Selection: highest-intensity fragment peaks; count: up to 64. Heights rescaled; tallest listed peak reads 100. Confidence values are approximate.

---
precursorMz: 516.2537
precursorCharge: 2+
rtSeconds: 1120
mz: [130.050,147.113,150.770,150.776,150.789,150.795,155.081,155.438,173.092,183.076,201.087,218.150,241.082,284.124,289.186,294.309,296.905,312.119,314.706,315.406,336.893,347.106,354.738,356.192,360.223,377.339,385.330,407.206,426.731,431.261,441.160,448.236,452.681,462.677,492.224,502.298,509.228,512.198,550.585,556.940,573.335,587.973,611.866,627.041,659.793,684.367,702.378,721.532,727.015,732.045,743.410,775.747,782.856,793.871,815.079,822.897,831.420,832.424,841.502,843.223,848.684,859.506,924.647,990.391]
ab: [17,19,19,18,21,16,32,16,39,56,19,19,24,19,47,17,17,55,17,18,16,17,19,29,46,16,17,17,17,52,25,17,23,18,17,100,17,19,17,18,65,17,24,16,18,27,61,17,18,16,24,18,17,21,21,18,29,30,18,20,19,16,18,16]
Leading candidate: EAEEAAAAAAK
Certainty: very high
Lower-ranked matches: none in contention
Mods: none
Formula: C42H70N12O18
Monoisotopic mass: 1030.4931 Da
Intensity explained: 46%
Bond coverage: 9 of 10
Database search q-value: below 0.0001
Measured neutral mass: 1030.493 Da
Order not shown by the fragments: E1-A2
Assignments: {"147.113": "y1", "218.150": "y2", "289.186": "y3", "360.223": "y4", "431.261": "y5", "502.298": "y6", "573.335": "y7", "702.378": "y8", "831.420": "y9", "201.087": "b2", "684.367": "y8-H2O", "407.206": "y9-H2O^2+", "183.076": "b2-H2O", "312.119": "b3-H2O", "441.160": "b4-H2O", "512.198": "b5-H2O", "173.092": "a2", "832.424": "y9 M+1"}

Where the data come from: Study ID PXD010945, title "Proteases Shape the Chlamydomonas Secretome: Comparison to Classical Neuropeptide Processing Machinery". The sample was sourced from Chlamydomonas reinhardtii. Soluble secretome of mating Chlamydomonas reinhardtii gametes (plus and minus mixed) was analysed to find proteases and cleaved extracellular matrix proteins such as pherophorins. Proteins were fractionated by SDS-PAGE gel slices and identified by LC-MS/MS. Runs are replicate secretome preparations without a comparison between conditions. Sample conditions: material: soluble secretome of mating gametes; extract: SDS-PAGE gel slice, tryptic digest. Protease: trypsin. Instrument of acquisition: Orbitrap Fusion.